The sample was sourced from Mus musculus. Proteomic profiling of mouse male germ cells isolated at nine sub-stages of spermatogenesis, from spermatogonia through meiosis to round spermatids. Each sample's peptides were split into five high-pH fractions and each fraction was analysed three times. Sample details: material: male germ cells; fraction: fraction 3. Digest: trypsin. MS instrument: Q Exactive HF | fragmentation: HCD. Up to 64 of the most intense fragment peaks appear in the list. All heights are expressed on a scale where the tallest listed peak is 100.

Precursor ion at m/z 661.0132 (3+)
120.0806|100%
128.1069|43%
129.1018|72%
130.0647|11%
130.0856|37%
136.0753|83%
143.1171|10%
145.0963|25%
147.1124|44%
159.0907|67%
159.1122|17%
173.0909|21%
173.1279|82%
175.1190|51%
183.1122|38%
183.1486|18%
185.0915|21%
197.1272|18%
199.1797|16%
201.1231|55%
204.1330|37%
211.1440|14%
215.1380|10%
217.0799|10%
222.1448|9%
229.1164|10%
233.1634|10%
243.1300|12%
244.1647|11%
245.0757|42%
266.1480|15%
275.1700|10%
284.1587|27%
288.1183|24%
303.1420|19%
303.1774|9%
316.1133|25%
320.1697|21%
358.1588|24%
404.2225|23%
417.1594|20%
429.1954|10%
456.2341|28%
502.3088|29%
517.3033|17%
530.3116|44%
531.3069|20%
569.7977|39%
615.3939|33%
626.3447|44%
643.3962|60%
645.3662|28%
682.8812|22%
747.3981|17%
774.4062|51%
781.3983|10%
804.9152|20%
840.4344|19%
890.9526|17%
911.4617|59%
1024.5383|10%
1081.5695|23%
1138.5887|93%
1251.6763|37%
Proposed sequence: VTTADELLGGLHEQLTQR
Probability correct: 0.99
Modified residues: none; Chemical formula: C84H141N25O30; Matched intensity: 54%; Backbone bonds with an ion: 16 of 17; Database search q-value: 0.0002; Protein match: A-kinase anchor protein 9 (Akap9, Q70FJ1); Neutral mass: 1980.018 Da; Order not shown by the fragments: V1-T2
Fragment annotation:
145.0963: int TA-CO
173.0909: int TA
173.1279: a2
175.1190: y1
183.1122: b2-H2O
197.1272: int LT-H2O
201.1231: b2
215.1380: int LT
217.0799: int DE-CO
243.1300: int EL
245.0757: int DE
284.1587: b3-H2O
288.1183: int TAD
303.1774: y2
316.1133: int ADE
358.1588: int DEL
404.2225: y3
417.1594: int TADE
429.1954: int ADEL
456.2341: y7 2+
517.3033: y4
569.7977: y10 2+
626.3447: y11 2+
645.3662: y5
682.8812: y12 2+
747.3981: y13 2+
774.4062: y6
804.9152: y14 2+
840.4344: y15 2+
890.9526: y16 2+
911.4617: y7
1024.5383: y8
1081.5695: y9
1138.5887: y10
1251.6763: y11